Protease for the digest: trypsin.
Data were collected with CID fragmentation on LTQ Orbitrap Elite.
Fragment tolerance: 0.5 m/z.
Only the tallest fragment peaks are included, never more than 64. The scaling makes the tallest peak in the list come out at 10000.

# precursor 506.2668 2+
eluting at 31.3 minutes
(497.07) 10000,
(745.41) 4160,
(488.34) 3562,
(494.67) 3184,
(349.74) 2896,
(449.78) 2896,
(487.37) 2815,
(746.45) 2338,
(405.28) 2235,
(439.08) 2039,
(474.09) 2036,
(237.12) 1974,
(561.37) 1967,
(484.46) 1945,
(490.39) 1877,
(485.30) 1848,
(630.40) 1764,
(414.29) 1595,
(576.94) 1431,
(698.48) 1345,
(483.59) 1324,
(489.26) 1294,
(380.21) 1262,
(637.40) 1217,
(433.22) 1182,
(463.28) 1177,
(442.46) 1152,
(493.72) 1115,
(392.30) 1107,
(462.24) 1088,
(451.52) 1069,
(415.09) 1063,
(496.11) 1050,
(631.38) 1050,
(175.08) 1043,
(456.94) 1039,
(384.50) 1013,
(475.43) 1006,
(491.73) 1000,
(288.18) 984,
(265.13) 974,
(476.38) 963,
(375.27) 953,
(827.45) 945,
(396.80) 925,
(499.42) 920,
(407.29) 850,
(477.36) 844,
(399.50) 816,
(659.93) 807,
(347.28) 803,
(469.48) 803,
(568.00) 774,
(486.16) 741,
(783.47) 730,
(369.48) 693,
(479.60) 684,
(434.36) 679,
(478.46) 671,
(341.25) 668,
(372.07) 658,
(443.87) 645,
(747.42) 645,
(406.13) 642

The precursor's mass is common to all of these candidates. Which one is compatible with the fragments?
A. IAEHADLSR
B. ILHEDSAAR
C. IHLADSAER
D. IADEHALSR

IAEHADLSR, candidate A. The number of matched b and y ions is 11 for A, 3 for B, 6 for C and 6 for D.

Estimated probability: 99%
Interpreted peaks:
497.07 → precursor-H2O^2+
561.37 → y5
490.39 → y4
698.48 → y6
637.40 → b6
433.22 → b4-H2O
451.52 → b4
175.08 → y1
375.27 → y3
827.45 → y7